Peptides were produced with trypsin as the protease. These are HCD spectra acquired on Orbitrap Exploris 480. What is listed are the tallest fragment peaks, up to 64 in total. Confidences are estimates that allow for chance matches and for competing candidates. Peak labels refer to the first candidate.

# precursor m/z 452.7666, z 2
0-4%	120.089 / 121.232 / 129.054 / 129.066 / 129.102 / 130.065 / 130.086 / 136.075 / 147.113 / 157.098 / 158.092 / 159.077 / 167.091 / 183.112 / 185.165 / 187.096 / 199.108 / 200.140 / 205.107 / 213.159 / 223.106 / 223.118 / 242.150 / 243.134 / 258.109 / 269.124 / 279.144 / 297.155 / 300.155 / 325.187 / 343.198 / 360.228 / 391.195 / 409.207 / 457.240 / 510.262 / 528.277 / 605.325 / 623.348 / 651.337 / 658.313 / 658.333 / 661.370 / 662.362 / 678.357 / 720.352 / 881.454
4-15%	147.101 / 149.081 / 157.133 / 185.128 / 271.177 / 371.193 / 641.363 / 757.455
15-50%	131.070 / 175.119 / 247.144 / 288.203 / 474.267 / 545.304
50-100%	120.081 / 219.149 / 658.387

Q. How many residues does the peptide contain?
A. 8 residues long.

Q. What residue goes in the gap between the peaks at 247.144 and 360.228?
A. Observed difference: 113.084. Matching residue: leucine or isoleucine (L/I). Residue mass: 113.084.

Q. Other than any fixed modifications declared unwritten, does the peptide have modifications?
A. The answer is no.

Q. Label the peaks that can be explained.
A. 120.081 = immonium F, 129.066 = int AG, 157.133 = int LA-CO, 158.092 = y1-NH3, 175.119 = y1, 185.128 = int LA, 185.165 = int VL-CO, 213.159 = int VL, 219.149 = a2, 242.150 = int LAG, 243.134 = int EL, 247.144 = b2, 258.109 = int AGE, 271.177 = y2-NH3, 288.203 = y2, 300.155 = int GEL, 360.228 = b3, 371.193 = int LAGE, 457.240 = y4-NH3, 474.267 = y4, 528.277 = y5-NH3, 545.304 = y5, 641.363 = y6-NH3, 658.387 = y6, 757.455 = y7

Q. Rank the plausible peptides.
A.
- FVLAGELR | 0.99

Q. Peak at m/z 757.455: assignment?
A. m/z 757.455 is y7: the last 7 residues (VLAGELR), charge 1+.